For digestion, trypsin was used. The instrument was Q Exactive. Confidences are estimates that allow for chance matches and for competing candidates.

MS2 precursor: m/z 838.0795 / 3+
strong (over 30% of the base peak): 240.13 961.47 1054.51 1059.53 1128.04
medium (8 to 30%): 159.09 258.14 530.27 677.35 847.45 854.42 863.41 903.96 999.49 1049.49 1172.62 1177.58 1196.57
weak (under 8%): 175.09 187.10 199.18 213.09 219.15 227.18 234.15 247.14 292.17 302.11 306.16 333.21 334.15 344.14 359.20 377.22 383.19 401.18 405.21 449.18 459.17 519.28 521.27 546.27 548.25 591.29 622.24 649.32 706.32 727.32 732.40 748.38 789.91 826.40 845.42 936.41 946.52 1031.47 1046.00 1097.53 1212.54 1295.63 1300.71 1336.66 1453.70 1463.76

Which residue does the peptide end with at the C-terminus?
Lysine, written K.

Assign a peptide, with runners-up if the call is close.
1) ASVFWDVEDYKIPDGLSAGEVSK | 99%

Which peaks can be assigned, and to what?
mz,ion
234.15,y2+
333.21,y3+
519.28,y5+
677.35,y7+
847.45,y9+
1059.53,y11+
530.27,y11++
1172.62,y12+
1300.71,y13+
1463.76,y14+
732.40,y14++
789.91,y15++
854.42,y16++
903.96,y17++
961.47,y18++
1054.51,y19++
1128.04,y20++
1177.58,y21++
258.14,b3+
405.21,b4+
591.29,b5+
706.32,b6+
1212.54,b10+
1453.70,b12+
521.27,y11-H2O++
845.42,y16-H2O++
1046.00,y19-NH3++
240.13,b3-H2O+
377.22,a4+
213.09,int(PD)
219.15,int(VF-CO)
247.14,int(VF)
292.17,int(YK)
302.11,int(WD)
344.14,int(DVE)
383.19,int(IPDG)
401.18,int(WDV)
449.18,int(FWD)
459.17,int(DVED)
548.25,int(VFWD)
159.09,immonium W

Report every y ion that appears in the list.
y2, y3, y5, y7, y9, y11, y12, y13, y14, y15, y16, y17, y18, y19, y20 and y21.